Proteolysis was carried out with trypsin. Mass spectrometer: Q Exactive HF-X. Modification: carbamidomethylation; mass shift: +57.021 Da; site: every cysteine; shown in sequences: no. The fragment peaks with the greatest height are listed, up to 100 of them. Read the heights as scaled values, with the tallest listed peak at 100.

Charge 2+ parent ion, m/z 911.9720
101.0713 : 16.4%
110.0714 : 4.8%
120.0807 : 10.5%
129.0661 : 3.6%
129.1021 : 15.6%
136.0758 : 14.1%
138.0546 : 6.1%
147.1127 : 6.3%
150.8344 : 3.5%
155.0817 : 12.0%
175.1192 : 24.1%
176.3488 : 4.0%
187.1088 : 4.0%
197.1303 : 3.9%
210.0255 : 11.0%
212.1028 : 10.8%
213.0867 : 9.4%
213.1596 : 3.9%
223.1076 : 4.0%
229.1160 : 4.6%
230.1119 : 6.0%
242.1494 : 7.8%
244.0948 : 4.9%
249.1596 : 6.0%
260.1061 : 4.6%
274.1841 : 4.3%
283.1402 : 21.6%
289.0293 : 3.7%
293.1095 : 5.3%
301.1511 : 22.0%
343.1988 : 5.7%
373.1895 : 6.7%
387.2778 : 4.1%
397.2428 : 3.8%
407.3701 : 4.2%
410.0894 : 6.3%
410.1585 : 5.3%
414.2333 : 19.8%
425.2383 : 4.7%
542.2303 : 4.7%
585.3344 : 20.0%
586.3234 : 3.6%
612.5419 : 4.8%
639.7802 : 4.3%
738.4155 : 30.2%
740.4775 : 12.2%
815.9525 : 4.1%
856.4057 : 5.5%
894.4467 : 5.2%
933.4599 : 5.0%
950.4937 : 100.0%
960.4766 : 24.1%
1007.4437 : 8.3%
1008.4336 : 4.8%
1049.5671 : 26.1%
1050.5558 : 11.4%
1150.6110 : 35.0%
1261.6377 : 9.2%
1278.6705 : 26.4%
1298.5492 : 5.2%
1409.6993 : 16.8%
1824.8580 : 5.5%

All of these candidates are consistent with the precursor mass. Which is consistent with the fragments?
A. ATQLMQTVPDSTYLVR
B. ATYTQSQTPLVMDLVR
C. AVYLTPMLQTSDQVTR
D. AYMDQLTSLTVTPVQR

It's A: ATQLMQTVPDSTYLVR. Ion matches (b and y): 11 for A, 4 for B, 1 for C and 1 for D.

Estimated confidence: confident, 99%
Peak annotations: y1 at 175.12; y2 at 274.18; y3 at 387.28; y6 at 738.42; y8 at 950.49; y9 at 1049.57; y10 at 1150.61; y11 at 1278.67; y12 at 1409.70; b3 at 301.15; b4 at 414.23; y8-NH3 at 933.46; y11-NH3 at 1261.64; b2-H2O at 155.08; b3-H2O at 283.14; int. VP at 197.13; int. TQ-H2O at 212.10; int. PD at 213.09; int. LV at 213.16; int. TQ at 230.11; int. QL at 242.15; int. MQ at 260.11; int. TQL at 343.20; int. QLM at 373.19; imm(Q) at 101.07; imm(Y) at 136.08